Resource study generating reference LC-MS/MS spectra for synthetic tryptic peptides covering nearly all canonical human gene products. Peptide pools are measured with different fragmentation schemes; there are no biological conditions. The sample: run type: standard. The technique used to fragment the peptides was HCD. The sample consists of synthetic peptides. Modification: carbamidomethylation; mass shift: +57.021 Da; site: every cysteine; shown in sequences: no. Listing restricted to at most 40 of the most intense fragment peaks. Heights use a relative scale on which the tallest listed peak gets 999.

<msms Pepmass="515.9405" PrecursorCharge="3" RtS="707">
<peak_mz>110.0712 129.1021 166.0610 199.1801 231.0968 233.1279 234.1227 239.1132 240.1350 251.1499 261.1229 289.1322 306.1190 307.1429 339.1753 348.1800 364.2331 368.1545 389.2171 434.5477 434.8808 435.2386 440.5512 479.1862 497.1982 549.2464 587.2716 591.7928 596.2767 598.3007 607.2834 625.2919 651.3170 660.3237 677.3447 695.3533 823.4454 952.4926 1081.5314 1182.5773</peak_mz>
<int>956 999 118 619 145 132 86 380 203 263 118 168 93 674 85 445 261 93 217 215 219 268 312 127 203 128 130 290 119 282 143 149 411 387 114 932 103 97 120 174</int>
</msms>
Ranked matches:
1) IIHTEEKPYKCK | very strong
Mods: only the fixed ones
Elemental formula: C69H112N18O20S
Share of listed intensity explained: 84%
Observed mass: 1544.800 Da
Fragment annotation: 110.07 -> immonium H, 129.10 -> y1-H2O, 199.18 -> a2, 231.10 -> internal TE, 233.13 -> internal PY-CO, 239.11 -> internal HT, 251.15 -> internal IH, 261.12 -> internal PY, 289.13 -> y2-H2O, 307.14 -> y2, 348.18 -> y5++, 364.23 -> b3, 368.15 -> internal HTE, 389.22 -> internal KPY, 435.24 -> y3, 440.55 -> y10+++, 497.20 -> internal HTEE, 549.25 -> internal PYKC, 591.79 -> y9++, 598.30 -> y4, 651.32 -> y10-H2O++, 660.32 -> y10++, 695.35 -> y5, 823.45 -> y6, 952.49 -> y7, 1081.53 -> y8, 1182.58 -> y9